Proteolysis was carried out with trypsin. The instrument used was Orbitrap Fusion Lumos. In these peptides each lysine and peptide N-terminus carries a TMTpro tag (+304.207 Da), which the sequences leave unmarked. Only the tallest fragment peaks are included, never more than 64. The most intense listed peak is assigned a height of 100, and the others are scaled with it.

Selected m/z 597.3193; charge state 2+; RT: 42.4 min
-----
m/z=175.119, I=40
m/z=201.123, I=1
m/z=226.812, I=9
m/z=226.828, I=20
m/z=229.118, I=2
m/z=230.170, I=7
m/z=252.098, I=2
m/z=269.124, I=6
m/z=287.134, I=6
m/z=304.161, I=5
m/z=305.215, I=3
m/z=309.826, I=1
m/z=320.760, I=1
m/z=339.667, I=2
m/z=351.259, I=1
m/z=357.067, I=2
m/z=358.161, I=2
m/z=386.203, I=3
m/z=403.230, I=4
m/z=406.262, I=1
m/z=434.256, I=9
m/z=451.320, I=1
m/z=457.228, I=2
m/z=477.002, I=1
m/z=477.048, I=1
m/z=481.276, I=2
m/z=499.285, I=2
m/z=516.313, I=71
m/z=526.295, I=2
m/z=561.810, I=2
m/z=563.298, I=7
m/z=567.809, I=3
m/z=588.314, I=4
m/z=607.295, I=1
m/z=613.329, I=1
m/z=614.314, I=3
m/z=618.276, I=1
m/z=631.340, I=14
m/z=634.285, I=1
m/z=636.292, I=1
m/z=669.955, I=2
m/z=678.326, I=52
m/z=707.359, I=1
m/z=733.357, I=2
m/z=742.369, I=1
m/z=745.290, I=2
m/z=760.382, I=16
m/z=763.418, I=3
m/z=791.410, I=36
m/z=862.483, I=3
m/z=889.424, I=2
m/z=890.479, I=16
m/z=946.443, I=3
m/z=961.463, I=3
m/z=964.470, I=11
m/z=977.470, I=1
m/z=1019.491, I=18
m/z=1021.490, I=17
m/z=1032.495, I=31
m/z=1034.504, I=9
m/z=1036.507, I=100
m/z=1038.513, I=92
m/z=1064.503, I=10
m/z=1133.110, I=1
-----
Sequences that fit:
#1 EEDLVER: confident
Modifications: only the fixed ones; Matched intensity: 45%; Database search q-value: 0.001; Measured neutral mass: 1192.624 Da; Order not shown by the fragments: none
Fragment assignments: y1 = 175.119, y2 = 304.161, y3 = 403.230, y4 = 516.313, y5 = 631.340, y6 = 760.382, b1 = 434.256, b2 = 563.298, b3 = 678.326, b4 = 791.410, b5 = 890.479, y2-NH3 = 287.134, y3-NH3 = 386.203, y4-NH3 = 499.285, y5-H2O = 613.329, y5-NH3 = 614.314, y6-H2O = 742.369, a1 = 406.262, a4 = 763.418, a5 = 862.483, precursor-H2O^2 = 588.314, DL-CO internal = 201.123, DL internal = 229.118, EDL internal = 358.161, EDLV internal = 457.228, tag ion = 305.215